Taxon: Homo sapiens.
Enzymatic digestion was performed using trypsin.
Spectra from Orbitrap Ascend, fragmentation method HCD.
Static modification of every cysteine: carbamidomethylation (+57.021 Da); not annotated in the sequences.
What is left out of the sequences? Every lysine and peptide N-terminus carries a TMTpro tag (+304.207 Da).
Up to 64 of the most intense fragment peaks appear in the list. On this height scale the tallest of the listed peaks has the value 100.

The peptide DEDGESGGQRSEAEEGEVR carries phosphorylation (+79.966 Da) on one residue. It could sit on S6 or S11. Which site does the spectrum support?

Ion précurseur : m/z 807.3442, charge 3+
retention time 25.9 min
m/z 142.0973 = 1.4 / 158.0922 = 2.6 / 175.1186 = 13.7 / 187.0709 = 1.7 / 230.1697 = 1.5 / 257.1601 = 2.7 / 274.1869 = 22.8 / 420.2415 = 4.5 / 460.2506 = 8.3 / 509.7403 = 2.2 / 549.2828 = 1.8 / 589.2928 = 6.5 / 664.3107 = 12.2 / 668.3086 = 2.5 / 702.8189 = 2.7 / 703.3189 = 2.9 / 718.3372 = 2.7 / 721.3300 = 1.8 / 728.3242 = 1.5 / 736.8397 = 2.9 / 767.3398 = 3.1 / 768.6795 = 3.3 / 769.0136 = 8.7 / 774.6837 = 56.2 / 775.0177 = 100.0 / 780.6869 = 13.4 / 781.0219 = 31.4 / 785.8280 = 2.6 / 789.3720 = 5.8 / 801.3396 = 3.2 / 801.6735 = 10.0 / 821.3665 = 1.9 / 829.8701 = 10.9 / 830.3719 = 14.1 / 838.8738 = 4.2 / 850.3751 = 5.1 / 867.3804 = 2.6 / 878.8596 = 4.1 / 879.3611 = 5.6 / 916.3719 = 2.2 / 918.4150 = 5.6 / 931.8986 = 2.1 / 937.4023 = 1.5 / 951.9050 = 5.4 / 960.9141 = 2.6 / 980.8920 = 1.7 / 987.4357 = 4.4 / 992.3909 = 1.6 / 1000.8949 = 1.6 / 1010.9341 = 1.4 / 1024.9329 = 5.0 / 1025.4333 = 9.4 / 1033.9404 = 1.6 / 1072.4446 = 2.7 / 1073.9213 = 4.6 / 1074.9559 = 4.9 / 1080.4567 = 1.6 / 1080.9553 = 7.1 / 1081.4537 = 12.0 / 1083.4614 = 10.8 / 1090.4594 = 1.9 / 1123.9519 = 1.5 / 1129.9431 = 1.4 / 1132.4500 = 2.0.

The site turns out to be S11: DEDGESGGQRS[Phospho]EAEEGEVR. Fits S11, not S6: b10 2+ at 668.3086 and b6 at 937.4023.

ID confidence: 0.99
Annotation:
ion	m/z
y1	175.1186
y2	274.1869
y4	460.2506
y5	589.2928
y6	718.3372
y7	789.3720
y8	918.4150
y14 2+	785.8280
y16 2+	878.8596
y18 2+	1000.8949
b1	420.2415
b2	549.2828
b3	664.3107
b4	721.3300
b5	850.3751
b6	937.4023
b10 2+	668.3086
b14 2+	916.3719
b15 2+	980.8920
b17 2+	1073.9213
y1-NH3	158.0922
y2-NH3	257.1601
y9-H3PO4	987.4357
y14-H3PO4 2+	736.8397
y16-H3PO4 2+	829.8701
y18-H3PO4 2+	951.9050
b4-H2O	703.3189
b11-H3PO4 2+	702.8189
b12-H3PO4 2+	767.3398
b14-H3PO4 2+	867.3804
b15-H3PO4 2+	931.8986
b17-H3PO4 2+	1024.9329
p-H3PO4 3+	774.6837
p-H2O 3+	801.3396
p-NH3 3+	801.6735
int(GE)	187.0709
p-H3PO4 3+ M+1	775.0177
y16-H3PO4 2+ M+1	830.3719
y16 2+ M+1	879.3611
b17-H3PO4 2+ M+1	1025.4333